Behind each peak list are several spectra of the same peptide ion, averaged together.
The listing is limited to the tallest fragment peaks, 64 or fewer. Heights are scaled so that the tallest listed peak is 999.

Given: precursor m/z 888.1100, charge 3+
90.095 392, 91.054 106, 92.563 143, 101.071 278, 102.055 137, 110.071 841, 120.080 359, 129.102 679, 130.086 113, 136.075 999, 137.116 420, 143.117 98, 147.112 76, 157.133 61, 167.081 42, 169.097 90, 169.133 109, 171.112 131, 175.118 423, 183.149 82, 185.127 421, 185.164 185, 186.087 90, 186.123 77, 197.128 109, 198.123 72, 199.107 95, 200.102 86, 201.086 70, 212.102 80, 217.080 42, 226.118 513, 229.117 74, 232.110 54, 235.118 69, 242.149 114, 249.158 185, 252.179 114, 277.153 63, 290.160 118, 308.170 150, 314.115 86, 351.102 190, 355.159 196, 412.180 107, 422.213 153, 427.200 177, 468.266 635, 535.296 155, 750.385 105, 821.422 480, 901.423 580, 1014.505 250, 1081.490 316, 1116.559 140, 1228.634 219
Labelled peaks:
mz,ion
101.071,imm Q
102.055,imm E
110.071,imm H
120.080,imm F
143.117,a2
169.097,internal-AP
171.112,b2
175.118,y1
198.123,internal-PQ-CO
200.102,internal-QA
226.118,internal-PQ
290.160,b3-H2O
308.170,b3
355.159,internal-PQE
412.180,internal-PQEG
422.213,b4
468.266,y4
535.296,b5
750.385,b7
821.422,b8
901.423,y8
1014.505,y9
1228.634,y11
Best candidate: GIHNLSQAPQEGCVLTIGNFDGVHR
Estimated confidence: 0.90
Modified residues: none
Calculated mass: 2661.3082 Da
Bonds covered: 11 of 24
Source protein: Bifunctional riboflavin kinase/FMN adenylyltransferase (ribF, P0AG40)
Residues: 6-30

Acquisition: The sample analysed here came from Escherichia coli. The fragmentation method was HCD.